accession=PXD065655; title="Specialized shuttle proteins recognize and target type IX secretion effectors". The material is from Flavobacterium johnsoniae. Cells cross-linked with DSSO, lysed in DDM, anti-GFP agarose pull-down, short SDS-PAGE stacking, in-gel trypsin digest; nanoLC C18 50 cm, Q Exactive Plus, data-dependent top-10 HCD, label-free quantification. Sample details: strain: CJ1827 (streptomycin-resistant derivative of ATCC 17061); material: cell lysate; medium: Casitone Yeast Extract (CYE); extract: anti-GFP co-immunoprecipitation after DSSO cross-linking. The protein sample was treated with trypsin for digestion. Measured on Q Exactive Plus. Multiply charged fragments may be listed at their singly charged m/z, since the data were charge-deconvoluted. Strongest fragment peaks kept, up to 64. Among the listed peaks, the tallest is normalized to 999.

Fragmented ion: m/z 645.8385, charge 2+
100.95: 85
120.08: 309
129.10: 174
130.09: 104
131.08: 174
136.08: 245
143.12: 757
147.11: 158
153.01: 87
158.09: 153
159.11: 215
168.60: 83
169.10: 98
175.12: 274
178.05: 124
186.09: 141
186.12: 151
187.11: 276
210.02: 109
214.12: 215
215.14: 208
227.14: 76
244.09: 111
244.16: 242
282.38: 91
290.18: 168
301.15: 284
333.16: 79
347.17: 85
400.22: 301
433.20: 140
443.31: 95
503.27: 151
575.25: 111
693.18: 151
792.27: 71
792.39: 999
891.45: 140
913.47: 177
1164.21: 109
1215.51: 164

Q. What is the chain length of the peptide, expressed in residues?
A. Residues: 12.

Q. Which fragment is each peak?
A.
129.10 → y1-H2O
130.09 → y1-NH3
136.08 → Y immonium
147.11 → y1
159.11 → a2
169.10 → b2-H2O
187.11 → b2
301.15 → b3
400.22 → b4
433.20 → y4
792.39 → y7
891.45 → y8

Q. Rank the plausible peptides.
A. SVNVVPYVNGDK - secure

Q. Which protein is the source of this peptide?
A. Hypothetical lipoprotein (Fjoh_3180, A5FF18), residues 295 to 306.

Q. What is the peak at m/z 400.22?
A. m/z 400.22 represents b4, namely the first 4 residues (SVNV), charge 1+.

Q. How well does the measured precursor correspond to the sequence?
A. Against the calculated m/z of 645.8381, the error is +0.7 ppm.